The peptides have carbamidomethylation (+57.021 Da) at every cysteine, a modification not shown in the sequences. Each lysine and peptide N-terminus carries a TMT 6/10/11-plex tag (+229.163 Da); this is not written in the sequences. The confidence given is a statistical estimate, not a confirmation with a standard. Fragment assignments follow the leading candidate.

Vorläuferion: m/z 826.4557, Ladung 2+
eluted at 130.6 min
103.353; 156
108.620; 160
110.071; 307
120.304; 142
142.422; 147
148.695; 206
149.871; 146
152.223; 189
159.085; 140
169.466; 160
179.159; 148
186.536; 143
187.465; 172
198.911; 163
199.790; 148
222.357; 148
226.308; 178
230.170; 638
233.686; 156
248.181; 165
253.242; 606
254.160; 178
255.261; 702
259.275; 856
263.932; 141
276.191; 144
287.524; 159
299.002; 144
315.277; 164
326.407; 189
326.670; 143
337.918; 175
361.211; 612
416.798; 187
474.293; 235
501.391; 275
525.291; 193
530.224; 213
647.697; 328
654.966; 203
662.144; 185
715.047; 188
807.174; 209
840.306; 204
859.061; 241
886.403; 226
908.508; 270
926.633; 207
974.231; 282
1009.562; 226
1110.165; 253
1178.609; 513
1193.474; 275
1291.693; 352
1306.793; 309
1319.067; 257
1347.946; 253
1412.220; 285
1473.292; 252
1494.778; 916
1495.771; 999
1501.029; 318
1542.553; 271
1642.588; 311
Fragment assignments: y11+ at 1178.609 | y12+ +I at 1291.693 | b1+ +M at 361.211 | b2+ +I at 474.293 | b6+ at 908.508 | b7+ +T at 1009.562 | cleaved tag at 230.170
Likeliest peptide: MIYISATPVGTNR
Match probability: 0.90
Formula: C70[13C]4H123N18[15N]O21S; Calculated monoisotopic mass: 1650.8966 Da; Error: +0.1 ppm; Intensity explained: 16%; Bond coverage: 4 of 12; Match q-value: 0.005; Neutral mass: 1650.897 Da

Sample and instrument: Sample from Mytilus galloprovincialis. The sample: run type: fraction series; material: gills; mixed conditions: control, solvent control (acetone) and TDCPP 10 µg/L at 7 and 28 days; extract: high pH reversed-phase peptide fraction; fraction: fraction 8. The sample was digested using trypsin. Analysis was carried out on LTQ Orbitrap Elite.